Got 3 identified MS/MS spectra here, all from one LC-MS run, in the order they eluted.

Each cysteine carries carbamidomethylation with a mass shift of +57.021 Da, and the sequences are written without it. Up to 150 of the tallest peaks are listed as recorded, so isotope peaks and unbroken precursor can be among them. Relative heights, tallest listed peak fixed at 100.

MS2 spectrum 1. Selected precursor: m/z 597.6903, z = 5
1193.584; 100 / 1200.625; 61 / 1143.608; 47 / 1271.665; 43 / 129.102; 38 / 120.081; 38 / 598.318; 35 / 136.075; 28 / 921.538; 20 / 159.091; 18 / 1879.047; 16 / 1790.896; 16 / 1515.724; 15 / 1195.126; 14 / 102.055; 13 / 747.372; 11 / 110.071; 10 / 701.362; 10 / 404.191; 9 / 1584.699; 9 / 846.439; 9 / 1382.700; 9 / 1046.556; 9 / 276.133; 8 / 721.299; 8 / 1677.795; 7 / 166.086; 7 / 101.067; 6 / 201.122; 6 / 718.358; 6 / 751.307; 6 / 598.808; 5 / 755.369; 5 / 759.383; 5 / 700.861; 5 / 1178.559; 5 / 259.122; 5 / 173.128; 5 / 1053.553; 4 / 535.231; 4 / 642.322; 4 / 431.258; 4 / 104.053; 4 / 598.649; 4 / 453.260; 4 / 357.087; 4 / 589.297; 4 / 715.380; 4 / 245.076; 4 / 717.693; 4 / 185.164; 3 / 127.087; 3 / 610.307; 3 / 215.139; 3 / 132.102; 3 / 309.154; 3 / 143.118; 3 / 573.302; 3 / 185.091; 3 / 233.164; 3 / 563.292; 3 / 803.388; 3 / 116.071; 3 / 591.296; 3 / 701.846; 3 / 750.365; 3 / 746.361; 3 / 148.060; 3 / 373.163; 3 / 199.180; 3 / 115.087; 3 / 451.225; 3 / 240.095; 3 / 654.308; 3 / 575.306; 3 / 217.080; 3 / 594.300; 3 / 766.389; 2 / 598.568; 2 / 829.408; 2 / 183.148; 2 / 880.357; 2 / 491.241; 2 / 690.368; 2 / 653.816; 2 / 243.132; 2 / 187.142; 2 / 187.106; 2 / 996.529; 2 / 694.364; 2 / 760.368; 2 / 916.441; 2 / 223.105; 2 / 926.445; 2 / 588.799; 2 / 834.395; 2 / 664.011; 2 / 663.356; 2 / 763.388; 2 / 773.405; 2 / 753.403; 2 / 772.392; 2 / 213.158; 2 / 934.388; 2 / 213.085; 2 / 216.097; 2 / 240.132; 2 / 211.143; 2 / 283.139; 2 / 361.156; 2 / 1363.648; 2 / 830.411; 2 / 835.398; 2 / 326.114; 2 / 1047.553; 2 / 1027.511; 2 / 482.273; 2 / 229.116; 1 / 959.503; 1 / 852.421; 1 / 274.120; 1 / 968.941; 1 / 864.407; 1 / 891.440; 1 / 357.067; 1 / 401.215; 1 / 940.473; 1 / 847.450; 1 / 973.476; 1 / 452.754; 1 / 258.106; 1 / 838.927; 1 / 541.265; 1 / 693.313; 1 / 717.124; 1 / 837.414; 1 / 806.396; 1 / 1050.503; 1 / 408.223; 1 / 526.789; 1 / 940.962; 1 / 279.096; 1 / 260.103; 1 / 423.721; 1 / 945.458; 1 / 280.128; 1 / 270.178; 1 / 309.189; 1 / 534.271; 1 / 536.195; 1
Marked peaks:
- y1 +F, 166.086
- y2 +C, 326.114
- y4 +RK, 610.307
- y5 +H, 747.372
- y6 +V, 846.439
- y6^2+, 423.721
- y8 +SI, 1046.556
- y9 +P, 1143.608
- y10 +G, 1200.625
- y11 +A, 1271.665
- y12^2+ +E, 700.861
- y13 +D, 1515.724
- y19^3+, 755.369
- b2 +FQ, 276.133
- b3 +Q, 404.191
- b4 +M, 535.231
- b5 +W, 721.299
- b6 +I, 834.395
- b9^2+ +SKQ, 589.297
- b10^2+ +E, 653.816
- b12 +YD, 1584.699
- y6-NH3, 829.408
- y9-H2O^2+, 563.292
- y12-H2O, 1382.700
- a5, 693.313
- a6, 806.396
- int IS-CO, 173.128
- int PS, 185.091
- int IV-CO, 185.164
- int IS, 201.122
- int IV, 213.158
- int DE-CO, 217.080
- int QE-H2O, 240.095
- int DE, 245.076
- int QE, 258.106
- int YD, 279.096
- int QEYD, 536.195
- immonium E, 102.055
- immonium M, 104.053
- immonium H, 110.071
- immonium F, 120.081
- immonium Y, 136.075
- immonium W, 159.091
- y6-NH3 13C, 830.411
- b6 13C, 835.398
- y6 13C, 847.450
- y8 13C, 1047.553
Peptide: FQQMWISKQEYDEAGPSIVHRKCF (confident, 99%)

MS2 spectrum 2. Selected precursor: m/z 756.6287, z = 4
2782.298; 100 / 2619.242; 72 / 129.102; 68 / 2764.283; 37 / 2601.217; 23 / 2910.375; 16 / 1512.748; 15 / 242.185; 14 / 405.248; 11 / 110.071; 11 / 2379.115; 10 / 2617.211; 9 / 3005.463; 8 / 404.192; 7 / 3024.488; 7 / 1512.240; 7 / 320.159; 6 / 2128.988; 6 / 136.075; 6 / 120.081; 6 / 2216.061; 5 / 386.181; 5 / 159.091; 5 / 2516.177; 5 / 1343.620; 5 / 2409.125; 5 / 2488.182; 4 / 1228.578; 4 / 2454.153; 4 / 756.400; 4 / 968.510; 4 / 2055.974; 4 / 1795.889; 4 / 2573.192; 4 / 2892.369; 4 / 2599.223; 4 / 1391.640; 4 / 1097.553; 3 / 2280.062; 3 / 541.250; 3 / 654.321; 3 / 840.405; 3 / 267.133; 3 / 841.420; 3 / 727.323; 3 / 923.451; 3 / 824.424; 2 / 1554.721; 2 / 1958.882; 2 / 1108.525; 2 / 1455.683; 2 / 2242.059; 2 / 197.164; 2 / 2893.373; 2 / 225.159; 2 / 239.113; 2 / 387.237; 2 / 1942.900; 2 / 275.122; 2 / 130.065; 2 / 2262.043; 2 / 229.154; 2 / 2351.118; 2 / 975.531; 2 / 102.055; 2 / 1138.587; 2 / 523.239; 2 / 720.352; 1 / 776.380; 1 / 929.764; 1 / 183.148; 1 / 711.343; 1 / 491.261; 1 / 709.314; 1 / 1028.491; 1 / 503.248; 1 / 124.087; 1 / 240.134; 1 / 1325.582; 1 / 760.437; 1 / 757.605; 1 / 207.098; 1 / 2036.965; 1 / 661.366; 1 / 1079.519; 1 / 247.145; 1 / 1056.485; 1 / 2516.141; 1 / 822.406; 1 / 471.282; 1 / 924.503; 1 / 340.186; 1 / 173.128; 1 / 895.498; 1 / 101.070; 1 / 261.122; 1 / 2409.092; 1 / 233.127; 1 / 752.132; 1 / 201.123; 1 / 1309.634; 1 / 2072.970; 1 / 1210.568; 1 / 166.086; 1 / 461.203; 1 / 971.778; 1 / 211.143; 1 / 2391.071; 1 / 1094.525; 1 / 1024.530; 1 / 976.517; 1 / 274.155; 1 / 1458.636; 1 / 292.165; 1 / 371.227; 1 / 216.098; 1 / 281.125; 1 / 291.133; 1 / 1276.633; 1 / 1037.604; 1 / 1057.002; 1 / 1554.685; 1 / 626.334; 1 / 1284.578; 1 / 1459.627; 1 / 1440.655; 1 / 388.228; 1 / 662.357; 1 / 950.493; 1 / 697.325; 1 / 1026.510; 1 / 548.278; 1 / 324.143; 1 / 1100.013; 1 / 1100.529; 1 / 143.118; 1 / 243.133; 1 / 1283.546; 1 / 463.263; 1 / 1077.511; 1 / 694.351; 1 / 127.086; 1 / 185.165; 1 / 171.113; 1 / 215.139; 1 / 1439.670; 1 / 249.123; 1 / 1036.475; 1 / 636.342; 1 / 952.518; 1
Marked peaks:
- y1 +F, 166.086
- y2 +T, 267.133
- y3 +H, 404.192
- y4 +H, 541.250
- y5 +W, 727.323
- y6 +I, 840.405
- y7 +K, 968.510
- y8 +E, 1097.553
- y9 +M, 1228.578
- y10 +D, 1343.620
- y11 +D, 1458.636
- y18, 2280.062
- y19 +E, 2409.125
- y21 +PI, 2619.242
- y22 +Y, 2782.298
- y22^2+, 1391.640
- y23 +K, 2910.375
- y23^2+, 1455.683
- b2 +LK, 242.185
- b3 +Y, 405.248
- b15, 1795.889
- b17 +ME, 2055.974
- b17^2+, 1028.491
- y2-H2O, 249.123
- y3-H2O, 386.181
- y4-H2O, 523.239
- y5-H2O, 709.314
- y6-H2O, 822.406
- y7-H2O, 950.493
- y8-H2O, 1079.519
- y9-H2O, 1210.568
- y10-H2O, 1325.582
- y11-H2O, 1440.655
- y18-H2O, 2262.043
- y19-H2O, 2391.071
- y21-H2O, 2601.217
- y22-H2O, 2764.283
- y23-H2O, 2892.369
- b2-NH3, 225.159
- b3-H2O, 387.237
- b3-NH3, 388.228
- precursor-H2O^4+, 752.132
- precursor^2+, 1512.240
- int GI-CO, 143.118
- int GI, 171.113
- int PI-CO, 183.148
- int PI, 211.143
- int IT, 215.139
- int TN, 216.098
- int YP-CO, 233.127
- int HT, 239.113
- int IE, 243.133
- int YP, 261.122
- int HH, 275.122
- int KY, 292.165
- int WH, 324.143
- int PIE, 340.186
- int EKI, 371.227
- int WHH, 461.203
- int YPIE, 503.248
- immonium E, 102.055
- immonium H, 110.071
- immonium F, 120.081
- immonium Y, 136.075
- immonium W, 159.091
- y11 13C, 1459.627
- precursor^2+ 13C, 1512.748
- y23-H2O 13C, 2893.373
Peptide: LKYPIEHGIITNWDDMEKIWHHTF (confident, 99%)

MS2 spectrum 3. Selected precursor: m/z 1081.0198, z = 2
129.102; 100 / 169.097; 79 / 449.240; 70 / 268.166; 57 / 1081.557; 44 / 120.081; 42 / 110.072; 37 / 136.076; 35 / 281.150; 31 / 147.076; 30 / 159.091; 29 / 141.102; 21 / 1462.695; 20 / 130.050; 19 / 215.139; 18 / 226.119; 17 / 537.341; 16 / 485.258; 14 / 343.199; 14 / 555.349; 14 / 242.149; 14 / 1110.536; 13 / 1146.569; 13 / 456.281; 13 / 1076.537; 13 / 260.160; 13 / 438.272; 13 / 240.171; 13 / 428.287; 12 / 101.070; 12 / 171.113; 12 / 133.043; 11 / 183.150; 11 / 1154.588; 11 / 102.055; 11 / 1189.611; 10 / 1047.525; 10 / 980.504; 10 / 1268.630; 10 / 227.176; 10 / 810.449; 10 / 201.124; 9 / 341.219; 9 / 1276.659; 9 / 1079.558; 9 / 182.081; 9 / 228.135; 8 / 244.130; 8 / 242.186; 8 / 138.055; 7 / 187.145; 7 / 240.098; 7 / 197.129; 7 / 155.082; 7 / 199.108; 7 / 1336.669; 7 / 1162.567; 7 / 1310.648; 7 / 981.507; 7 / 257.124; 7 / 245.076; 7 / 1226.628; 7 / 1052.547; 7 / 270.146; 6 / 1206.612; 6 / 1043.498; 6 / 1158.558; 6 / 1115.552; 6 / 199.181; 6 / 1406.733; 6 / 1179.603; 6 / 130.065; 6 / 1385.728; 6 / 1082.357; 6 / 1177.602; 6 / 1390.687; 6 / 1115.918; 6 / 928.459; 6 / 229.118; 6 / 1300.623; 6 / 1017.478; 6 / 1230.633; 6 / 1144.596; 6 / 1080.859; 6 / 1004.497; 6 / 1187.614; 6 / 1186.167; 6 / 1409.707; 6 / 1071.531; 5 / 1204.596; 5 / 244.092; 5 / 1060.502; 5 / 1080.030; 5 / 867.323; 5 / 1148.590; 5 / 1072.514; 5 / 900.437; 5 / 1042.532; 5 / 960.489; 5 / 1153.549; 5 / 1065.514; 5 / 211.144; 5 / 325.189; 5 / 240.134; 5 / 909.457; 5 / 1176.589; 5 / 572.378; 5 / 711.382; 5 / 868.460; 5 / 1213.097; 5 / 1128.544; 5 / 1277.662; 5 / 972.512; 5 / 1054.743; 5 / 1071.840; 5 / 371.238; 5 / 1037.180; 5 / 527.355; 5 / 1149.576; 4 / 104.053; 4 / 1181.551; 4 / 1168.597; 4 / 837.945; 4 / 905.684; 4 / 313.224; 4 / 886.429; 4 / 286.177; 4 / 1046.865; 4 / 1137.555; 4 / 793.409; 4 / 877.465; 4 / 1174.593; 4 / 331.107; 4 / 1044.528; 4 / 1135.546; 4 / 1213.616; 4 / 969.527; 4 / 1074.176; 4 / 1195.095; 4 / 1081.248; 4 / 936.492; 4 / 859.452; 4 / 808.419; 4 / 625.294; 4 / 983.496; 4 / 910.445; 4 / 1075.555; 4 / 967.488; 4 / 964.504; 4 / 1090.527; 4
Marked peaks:
- y1 +Y, 182.081
- y2 +V, 281.150
- y4 +PA, 449.240
- b2 +TL, 215.139
- b3 +A, 286.177
- b4 +G, 343.199
- b5 +I, 456.281
- b6 +V, 555.349
- b10, 972.512
- b2-H2O, 197.129
- b3-H2O, 268.166
- b4-H2O, 325.189
- b5-H2O, 438.272
- b6-H2O, 537.341
- b8-H2O, 810.449
- a2, 187.145
- a5, 428.287
- a6, 527.355
- precursor-NH3^2+, 1072.514
- int LAG, 242.149
- int TPA, 270.146
- int AGIV, 341.219
- immonium F, 120.081
- immonium C(cam), 133.043
- immonium Y, 136.076
- immonium W, 159.091
Peptide: TLAGIVSWGSGFCSTSTPAVY (fairly confident, 90%)

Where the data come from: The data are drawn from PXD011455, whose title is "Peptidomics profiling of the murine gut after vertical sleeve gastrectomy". In terms of species, the sample is from Mus musculus. The study asks whether raised plasma GLP-1 and PYY after bariatric surgery come from changes in gut hormone production. Peptides were profiled in stomach, intestinal regions and pancreas of mice after vertical sleeve gastrectomy or sham surgery. The sample: extract: 80% acetonitrile supernatant, HLB solid phase extraction, reduced and alkylated peptides. Take into account that no protease digestion was applied to these peptides. The instrument in this experiment was Q Exactive.